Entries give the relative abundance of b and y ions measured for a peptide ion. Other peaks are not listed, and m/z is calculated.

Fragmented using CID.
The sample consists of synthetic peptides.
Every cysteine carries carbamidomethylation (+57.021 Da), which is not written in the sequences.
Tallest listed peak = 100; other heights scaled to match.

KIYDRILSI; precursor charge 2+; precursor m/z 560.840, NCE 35
219.134 10 y2
242.186 6 b2
332.218 2 y3
338.692 2 b5^2
395.235 5 b6^2
405.250 2 b3
451.777 43 b7^2
495.293 36 b8^2
496.792 1 y8^2
520.277 15 b4
601.403 23 y5
676.378 5 b5
716.430 14 y6
789.462 9 b6
879.493 100 y7
902.546 16 b7
989.578 1 b8
992.578 57 y8

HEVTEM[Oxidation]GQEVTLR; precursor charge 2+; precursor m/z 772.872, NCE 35
267.109 33 b2
288.203 3 y2
366.177 17 b3
389.251 23 y3
467.225 10 b4
488.319 23 y4
529.216 3 b9^2
590.287 3 y10^2
596.267 23 b5
617.362 20 y5
704.343 7 y12^2
743.303 23 b6
745.420 13 y6
800.324 10 b7
802.442 50 y7
928.383 7 b8
949.477 43 y8
1057.426 17 b9
1078.520 23 y9
1156.494 23 b10
1179.567 77 y10
1278.636 100 y11
1370.626 7 b12
1407.678 17 y12

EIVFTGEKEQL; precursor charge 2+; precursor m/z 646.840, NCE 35
243.134 2 b2
260.160 9 y2
342.202 2 b3
402.709 4 y7^2
452.742 4 b8^2
476.243 2 y8^2
489.271 3 b4
517.298 6 y4
525.777 14 y9^2
581.293 100 b10^2
582.319 19 y10^2
590.318 22 b5
804.410 3 y7
904.477 2 b8
1033.520 17 b9
1050.547 2 y9
1161.579 4 b10
1163.631 1 y10

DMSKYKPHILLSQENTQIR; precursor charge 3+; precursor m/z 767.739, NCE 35
247.075 4 b2
288.203 4 y2
334.107 2 b3
416.262 4 y3
444.730 3 y7^2
462.202 5 b4
488.246 1 y8^2
494.239 6 b8^2
517.309 9 y4
544.788 2 y9^2
550.781 20 b9^2
601.330 3 y10^2
607.324 31 b10^2
625.265 10 b5
631.352 26 y5
657.872 4 y11^2
663.866 79 b11^2
707.382 30 b12^2
726.402 6 y12^2
753.360 12 b6
760.395 24 y6
771.411 2 b13^2
774.928 10 y13^2
835.932 31 b14^2
838.976 13 y14^2
850.413 1 b7
888.453 35 y7
892.954 15 b15^2
920.507 38 y15^2
943.477 8 b16^2
975.485 100 y8
984.555 11 y16^2
987.472 9 b8
1007.507 8 b17^2
1028.071 24 y17^2
1064.049 24 b18^2
1088.569 50 y9
1100.556 6 b9
1201.654 34 y10
1213.640 3 b10
1314.738 6 y11
1326.724 2 b11
1548.849 1 y13

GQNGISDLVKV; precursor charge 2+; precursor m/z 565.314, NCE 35
186.087 12 b2
246.181 79 y2
300.130 4 b3
345.250 11 y3
357.152 4 b4
458.334 8 y4
470.236 21 b5
472.774 7 y9^2
506.775 11 b10^2
536.803 4 y10^2
557.268 56 b6
573.361 9 y5
660.393 56 y6
672.295 6 b7
773.477 11 y7
785.379 9 b8
830.498 24 y8
884.447 100 b9
944.541 53 y9
1012.542 5 b10

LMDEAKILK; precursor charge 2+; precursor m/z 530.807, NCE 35
245.132 13 b2
260.197 7 y2
351.231 1 y6^2
360.159 8 b3
373.281 7 y3
401.212 2 b7^2
408.745 22 y7^2
457.754 3 b8^2
474.265 51 y8^2
489.201 7 b4
501.376 8 y4
560.238 4 b5
572.413 16 y5
688.333 6 b6
701.456 17 y6
801.417 11 b7
816.483 100 y7
914.502 22 b8
947.523 10 y8